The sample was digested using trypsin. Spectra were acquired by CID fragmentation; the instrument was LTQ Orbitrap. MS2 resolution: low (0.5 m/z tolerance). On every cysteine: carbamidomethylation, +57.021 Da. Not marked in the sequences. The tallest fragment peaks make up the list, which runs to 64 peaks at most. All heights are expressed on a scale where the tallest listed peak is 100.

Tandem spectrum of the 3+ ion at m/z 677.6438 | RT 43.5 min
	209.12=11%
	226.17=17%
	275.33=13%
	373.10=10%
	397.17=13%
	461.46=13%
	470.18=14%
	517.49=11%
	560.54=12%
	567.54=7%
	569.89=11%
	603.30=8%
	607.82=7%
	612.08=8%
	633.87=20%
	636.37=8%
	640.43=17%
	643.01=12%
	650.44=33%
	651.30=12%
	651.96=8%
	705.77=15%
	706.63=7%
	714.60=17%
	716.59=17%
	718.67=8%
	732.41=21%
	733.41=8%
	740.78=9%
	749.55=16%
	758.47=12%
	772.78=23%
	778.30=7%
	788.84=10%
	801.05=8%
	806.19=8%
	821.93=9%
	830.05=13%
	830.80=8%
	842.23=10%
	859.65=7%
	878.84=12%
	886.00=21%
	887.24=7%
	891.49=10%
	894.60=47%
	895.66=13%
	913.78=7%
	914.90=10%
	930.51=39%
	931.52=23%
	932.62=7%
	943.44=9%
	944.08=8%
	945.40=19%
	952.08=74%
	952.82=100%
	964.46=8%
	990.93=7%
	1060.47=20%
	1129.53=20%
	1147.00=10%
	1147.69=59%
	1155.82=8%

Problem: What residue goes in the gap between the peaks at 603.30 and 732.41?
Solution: The spacing comes out at 129.11. That corresponds to glutamate (E), residue mass 129.04.

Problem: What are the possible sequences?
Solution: KDEDDESGPKPNSDLEAGK
Confidence in the match: 99%
Next best: none

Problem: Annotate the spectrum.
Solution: 226.17 -> b2-H2O, 275.33 -> y3, 373.10 -> b3, 517.49 -> y5, 603.30 -> b5, 650.44 -> y13++, 732.41 -> b6, 733.41 -> b6 M+1, 772.78 -> y15++, 830.05 -> y16++, 878.84 -> b16++, 894.60 -> y17++, 930.51 -> y9, 931.52 -> y9 M+1, 952.08 -> y18++, 1155.82 -> y11

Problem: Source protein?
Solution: Sodium channel protein (SCN2A, A0AAA9U2K0), residues 42 to 60.